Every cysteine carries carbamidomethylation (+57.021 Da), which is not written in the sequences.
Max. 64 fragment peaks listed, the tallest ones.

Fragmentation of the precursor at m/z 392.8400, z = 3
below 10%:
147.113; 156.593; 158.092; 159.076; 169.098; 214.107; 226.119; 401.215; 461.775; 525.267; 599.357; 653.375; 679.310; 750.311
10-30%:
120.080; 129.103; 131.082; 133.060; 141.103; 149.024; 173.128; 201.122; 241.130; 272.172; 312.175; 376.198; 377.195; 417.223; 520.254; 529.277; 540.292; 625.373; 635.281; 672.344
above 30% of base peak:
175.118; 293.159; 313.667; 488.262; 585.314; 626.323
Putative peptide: TRFDDDDHR
Probability correct: 99%
Elemental formula: C47H69N17O19; Calculated monoisotopic mass: 1175.4956 Da; Error: +2.2 ppm; Share of listed intensity explained: 19%; Cleavages seen: 5 of 8; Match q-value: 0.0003; Observed mass: 1175.498 Da
Assignments:
175.118,y1
312.175,y2
156.593,y2++
214.107,y3++
520.254,b4
635.281,b5
750.311,b6
158.092,y1-NH3
241.130,b2-NH3
120.080,immonium F
Probable second peptide in the scan: LSPANQR, charge 2, m/z 393.21; its peaks: b2 201.122, y3 417.223, y4 488.262, y5 585.314, y6 672.344

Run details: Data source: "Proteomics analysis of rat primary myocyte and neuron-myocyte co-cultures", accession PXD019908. The specimen is from Rattus norvegicus. The study asks how sympathetic neurons affect cardiomyocyte network dynamics and conduction, using neonatal rat cardiomyocyte monocultures and sympathetic stellate neuron–cardiomyocyte co-cultures. Label-free proteomics compared co-cultures with myocyte monocultures. Only the co-culture runs are in this set. Sample conditions: material: neonatal cardiomyocyte and sympathetic neuron co-culture cells; treatment: co-culture with sympathetic stellate neurons. Digestion protease: trypsin. The instrument was Q Exactive.